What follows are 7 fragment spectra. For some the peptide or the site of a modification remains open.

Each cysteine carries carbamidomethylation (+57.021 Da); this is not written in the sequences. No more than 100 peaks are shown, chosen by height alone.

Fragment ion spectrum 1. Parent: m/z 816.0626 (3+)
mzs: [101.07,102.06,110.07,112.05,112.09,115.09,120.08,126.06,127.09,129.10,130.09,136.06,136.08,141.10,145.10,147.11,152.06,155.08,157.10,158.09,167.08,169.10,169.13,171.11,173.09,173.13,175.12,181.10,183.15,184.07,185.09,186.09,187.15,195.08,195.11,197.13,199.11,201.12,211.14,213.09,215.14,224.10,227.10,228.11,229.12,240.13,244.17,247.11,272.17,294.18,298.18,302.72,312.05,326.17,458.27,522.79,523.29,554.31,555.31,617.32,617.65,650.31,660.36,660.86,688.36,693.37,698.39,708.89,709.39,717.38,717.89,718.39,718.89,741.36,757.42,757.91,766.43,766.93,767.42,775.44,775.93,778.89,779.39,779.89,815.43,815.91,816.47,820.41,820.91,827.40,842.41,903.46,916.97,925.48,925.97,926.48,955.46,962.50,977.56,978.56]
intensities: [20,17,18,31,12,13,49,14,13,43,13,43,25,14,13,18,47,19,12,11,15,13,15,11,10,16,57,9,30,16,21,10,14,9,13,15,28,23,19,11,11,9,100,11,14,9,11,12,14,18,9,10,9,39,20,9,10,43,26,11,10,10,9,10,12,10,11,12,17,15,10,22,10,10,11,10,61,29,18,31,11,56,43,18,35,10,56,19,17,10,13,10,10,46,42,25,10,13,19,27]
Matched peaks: none made
Best hit: no confident match

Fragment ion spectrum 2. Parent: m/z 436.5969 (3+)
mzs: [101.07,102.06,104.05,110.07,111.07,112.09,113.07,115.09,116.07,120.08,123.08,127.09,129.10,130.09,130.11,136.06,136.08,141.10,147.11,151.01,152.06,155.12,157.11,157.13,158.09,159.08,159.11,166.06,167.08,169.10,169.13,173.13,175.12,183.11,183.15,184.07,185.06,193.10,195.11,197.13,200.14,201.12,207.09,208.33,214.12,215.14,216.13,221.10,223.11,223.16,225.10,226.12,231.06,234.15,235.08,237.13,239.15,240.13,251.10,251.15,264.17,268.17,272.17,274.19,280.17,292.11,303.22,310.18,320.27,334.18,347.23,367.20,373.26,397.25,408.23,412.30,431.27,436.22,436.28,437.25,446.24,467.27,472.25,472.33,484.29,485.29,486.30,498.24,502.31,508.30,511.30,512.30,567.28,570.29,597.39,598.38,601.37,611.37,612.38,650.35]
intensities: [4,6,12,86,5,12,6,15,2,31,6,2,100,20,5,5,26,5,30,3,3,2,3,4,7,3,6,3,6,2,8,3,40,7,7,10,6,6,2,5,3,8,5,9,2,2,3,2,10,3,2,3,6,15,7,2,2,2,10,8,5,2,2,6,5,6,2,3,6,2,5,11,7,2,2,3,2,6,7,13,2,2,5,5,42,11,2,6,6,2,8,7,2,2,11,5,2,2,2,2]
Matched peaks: 175.12 y1 | 274.19 y2 | 373.26 y3 | 472.33 y4 | 157.11 y1-H2O | 158.09 y1-NH3 | 101.07 imm Q | 102.06 imm E | 110.07 imm H | 112.09 imm R-NH3 | 111.07 imm H 13C
Best hit: KLHEVTQVVVR [0.70]; else RVLDLISYISK via the M+1 peak [0.05]; else anything else [0.25]
Another sequence also explains some of the peaks.

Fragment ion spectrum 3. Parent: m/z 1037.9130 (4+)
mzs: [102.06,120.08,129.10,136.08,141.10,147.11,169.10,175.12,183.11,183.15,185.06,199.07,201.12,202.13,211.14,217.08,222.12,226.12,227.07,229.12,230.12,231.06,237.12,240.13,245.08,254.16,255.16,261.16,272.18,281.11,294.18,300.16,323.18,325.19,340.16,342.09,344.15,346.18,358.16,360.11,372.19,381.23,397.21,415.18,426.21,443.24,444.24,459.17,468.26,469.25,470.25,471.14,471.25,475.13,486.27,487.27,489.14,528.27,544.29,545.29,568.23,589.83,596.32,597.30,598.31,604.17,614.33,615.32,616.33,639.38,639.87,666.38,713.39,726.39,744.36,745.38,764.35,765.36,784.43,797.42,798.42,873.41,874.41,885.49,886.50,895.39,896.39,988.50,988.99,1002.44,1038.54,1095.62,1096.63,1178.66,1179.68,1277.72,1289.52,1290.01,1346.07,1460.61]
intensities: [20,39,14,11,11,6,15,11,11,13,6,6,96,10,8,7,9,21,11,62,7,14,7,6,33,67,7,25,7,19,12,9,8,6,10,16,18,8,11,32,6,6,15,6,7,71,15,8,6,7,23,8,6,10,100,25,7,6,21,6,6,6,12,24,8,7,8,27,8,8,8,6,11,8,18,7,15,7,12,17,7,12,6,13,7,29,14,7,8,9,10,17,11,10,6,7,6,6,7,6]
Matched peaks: none made
Best hit: none found

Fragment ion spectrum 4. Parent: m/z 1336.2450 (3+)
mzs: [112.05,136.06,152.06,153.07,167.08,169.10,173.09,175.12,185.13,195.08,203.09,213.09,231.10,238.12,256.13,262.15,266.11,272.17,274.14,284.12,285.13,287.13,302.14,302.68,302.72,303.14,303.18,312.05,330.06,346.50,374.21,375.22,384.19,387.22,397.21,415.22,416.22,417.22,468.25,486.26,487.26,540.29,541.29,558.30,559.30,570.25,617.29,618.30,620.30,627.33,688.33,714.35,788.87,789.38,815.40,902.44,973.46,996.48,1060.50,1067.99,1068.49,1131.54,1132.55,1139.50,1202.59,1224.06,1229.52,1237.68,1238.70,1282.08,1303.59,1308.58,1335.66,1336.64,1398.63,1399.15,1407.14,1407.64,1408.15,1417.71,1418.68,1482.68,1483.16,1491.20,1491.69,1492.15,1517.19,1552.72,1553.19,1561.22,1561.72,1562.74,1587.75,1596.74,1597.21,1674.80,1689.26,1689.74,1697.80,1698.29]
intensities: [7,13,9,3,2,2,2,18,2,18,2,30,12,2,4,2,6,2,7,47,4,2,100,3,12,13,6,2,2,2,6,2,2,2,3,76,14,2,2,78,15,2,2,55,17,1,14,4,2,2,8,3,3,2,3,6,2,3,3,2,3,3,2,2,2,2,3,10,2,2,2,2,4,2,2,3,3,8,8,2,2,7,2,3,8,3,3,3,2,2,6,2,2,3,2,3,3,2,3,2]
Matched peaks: none made
Best hit: unknown

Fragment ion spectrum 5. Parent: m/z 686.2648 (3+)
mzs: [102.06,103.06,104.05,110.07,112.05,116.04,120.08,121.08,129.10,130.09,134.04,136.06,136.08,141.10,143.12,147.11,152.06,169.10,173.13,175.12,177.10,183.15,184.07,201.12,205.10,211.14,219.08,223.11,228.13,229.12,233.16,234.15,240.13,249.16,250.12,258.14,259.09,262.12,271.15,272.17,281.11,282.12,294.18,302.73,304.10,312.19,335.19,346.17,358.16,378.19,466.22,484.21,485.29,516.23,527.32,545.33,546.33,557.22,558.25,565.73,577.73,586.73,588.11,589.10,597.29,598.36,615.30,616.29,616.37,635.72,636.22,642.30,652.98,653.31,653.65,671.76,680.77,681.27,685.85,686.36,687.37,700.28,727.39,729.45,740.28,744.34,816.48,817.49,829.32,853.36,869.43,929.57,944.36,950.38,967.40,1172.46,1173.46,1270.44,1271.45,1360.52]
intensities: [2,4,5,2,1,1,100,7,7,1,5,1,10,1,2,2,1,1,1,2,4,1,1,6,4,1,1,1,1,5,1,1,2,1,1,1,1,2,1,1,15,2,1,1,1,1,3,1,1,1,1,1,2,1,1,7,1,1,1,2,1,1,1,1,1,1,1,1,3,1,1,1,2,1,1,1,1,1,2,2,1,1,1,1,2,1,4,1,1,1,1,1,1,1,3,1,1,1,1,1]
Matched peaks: 134.04 y1 | 281.11 y2 | 229.12 b2 | 358.16 b3 | 615.30 b5 | 744.34 b6 | 1270.44 b10 | 635.72 b10++ | 116.04 y1-H2O | 597.29 b5-H2O | 1172.46 b10-H3PO4 | 586.73 b10-H3PO4++ | 1360.52 b12-H3PO4 | 201.12 a2 | 177.10 internal GF-CO | 205.10 internal GF | 240.13 internal EK-H2O | 258.14 internal EK | 259.09 internal EE | 262.12 internal GFG | 304.10 internal DMG | 516.23 internal EEKE | 102.06 imm E | 104.05 imm M | 120.08 imm F | 121.08 imm F 13C | 282.12 y2 13C | 636.22 b10++ 13C | 1173.46 b10-H3PO4 13C | 1271.45 b10 13C
Best hit: VEEKEES[Phospho]DEDMGFGLFD via the M+1 peak [0.85]; else anything else [0.15]
Modified residues: phosphorylation on S7; Order taken from the database: V1-E2, K4-E5, S7-D10, M11-L15

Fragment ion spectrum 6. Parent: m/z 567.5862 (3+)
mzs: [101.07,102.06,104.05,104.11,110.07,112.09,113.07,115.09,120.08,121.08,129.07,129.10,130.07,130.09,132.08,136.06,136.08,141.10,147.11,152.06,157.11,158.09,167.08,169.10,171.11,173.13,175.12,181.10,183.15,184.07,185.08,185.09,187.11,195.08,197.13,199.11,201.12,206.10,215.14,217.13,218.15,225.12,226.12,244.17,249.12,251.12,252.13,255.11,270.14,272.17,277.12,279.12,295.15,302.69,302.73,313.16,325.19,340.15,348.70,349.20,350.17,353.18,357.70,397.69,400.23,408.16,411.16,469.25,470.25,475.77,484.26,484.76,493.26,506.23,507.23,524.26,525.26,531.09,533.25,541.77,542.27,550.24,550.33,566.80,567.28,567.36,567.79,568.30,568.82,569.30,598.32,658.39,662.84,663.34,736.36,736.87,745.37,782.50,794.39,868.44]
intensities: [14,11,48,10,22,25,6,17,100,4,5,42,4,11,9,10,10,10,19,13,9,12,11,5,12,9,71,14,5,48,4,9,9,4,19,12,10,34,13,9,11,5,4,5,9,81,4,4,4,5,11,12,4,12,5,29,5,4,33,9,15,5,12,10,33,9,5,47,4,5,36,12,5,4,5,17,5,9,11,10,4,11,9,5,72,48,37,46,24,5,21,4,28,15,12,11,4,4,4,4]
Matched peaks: 175.12 y1 | 400.23 y3 | 397.69 y6++ | 533.25 y9++ | 279.12 b2 | 408.16 b3 | 157.11 y1-H2O | 158.09 y1-NH3 | 469.25 y4-H3PO4 | 348.70 y6-H3PO4++ | 868.44 y8-H3PO4 | 484.26 y9-H3PO4++ | 541.77 y10-H3PO4++ | 598.32 y11-H3PO4++ | 662.84 y12-H3PO4++ | 736.36 y13-H3PO4++ | 251.12 a2 | 226.12 internal PQ | 249.12 internal FE-CO | 277.12 internal FE | 101.07 imm Q | 102.06 imm E | 104.05 imm M | 112.09 imm R-NH3 | 120.08 imm F | 121.08 imm F 13C | 252.13 a2 13C | 349.20 y6-H3PO4++ 13C | 470.25 y4-H3PO4 13C | 484.76 y9-H3PO4++ 13C | 542.27 y10-H3PO4++ 13C | 663.34 y12-H3PO4++ 13C
Best hit: MFELDVGDARS[Phospho]PQR [0.99]
Modified residues: phosphorylation on S11; Precursor error: -1.3 ppm; Order taken from the database: M1-F2, L4-D5, V6-D8, A9-S11, P12-Q13

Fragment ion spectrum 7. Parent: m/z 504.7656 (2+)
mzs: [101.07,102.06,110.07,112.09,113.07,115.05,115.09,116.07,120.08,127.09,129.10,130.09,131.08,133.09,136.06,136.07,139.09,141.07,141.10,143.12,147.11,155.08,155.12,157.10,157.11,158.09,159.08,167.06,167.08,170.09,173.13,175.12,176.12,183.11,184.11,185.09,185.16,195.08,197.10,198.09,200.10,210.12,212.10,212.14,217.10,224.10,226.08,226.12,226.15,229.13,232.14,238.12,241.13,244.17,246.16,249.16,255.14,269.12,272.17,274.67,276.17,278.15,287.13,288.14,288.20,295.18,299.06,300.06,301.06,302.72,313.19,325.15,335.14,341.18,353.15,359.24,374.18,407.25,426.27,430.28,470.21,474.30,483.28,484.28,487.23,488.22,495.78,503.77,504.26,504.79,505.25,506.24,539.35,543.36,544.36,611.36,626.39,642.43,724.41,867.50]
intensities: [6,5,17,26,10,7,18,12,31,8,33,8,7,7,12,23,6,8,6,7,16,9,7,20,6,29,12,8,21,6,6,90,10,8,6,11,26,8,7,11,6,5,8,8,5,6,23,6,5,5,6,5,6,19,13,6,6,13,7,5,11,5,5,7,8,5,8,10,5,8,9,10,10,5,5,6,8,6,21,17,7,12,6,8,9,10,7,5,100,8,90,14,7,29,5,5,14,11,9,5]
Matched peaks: 175.12 y1 | 246.16 y2 | 359.24 y3 | 430.28 y4 | 543.36 y5 | 642.43 y6 | 157.11 y1-H2O | 158.09 y1-NH3 | 229.13 y2-NH3 | 141.07 b2-H3PO4 | 269.12 b3-H3PO4 | 101.07 imm Q | 112.09 imm R-NH3 | 176.12 y1 13C | 544.36 y5 13C
Best hit: AS[Phospho]QVLALAR [0.98]
Modified residues: phosphorylation on S2; Precursor error: +0.1 ppm; Order taken from the database: A1-Q3

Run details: The analysed material came from Neurospora crassa. For digestion, trypsin was used. The mass spectrometer was Q Exactive.